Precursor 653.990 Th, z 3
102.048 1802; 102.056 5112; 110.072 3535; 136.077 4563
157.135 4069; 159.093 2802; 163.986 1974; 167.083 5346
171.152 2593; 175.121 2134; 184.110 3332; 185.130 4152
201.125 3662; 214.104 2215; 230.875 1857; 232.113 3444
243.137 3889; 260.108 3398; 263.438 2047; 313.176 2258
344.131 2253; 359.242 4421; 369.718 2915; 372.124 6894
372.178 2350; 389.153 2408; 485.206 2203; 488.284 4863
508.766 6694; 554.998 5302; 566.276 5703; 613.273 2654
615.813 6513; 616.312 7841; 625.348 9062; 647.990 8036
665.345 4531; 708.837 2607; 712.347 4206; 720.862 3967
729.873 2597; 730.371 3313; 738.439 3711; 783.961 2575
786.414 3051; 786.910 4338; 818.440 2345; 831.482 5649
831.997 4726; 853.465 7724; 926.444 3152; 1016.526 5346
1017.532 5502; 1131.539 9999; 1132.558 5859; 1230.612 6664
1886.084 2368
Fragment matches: 175.12: y1; 359.24: y3; 488.28: y4; 625.35: y5; 313.18: y5²⁺; 738.44: y6; 369.72: y6²⁺; 853.47: y7; 1016.53: y8; 508.77: y8²⁺; 1131.54: y9; 566.28: y9²⁺; 1230.61: y10; 615.81: y10²⁺; 665.35: y11²⁺; 729.87: y12²⁺; 786.41: y13²⁺; 260.11: b2; 389.15: b3; 720.86: y12-H2O²⁺; 372.12: b3-NH3; 485.21: b4-NH3; 613.27: b5-H2O; 712.35: b6-H2O; 926.44: b8-H2O; 232.11: a2; 647.99: precursor-H2O³⁺; 157.14: internal LA-CO; 185.13: internal LA; 243.14: internal EL; 372.18: internal ELE; 102.06: imm(E); 110.07: imm(H); 136.08: imm(Y); 616.31: y10²⁺ isotope; 730.37: y12²⁺ isotope; 786.91: y13²⁺ isotope; 1017.53: y8 isotope
Plausible peptides:
  QMELEVVDYDLHELAR 0.99
Elemental formula: C85H134N22O29S | Calculated mass: 1958.9408 Da | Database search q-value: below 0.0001

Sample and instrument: Sample conditions: material: cells; genotype: wild type; treatment: electron donor: ethanol; dose: 20 mM; medium: sulfate basal medium with cobalt and vitamin B12; time: mid-exponential phase. The proteins underwent trypsin digestion. Tandem mass spectra were obtained on Orbitrap Exploris 480 by means of HCD fragmentation.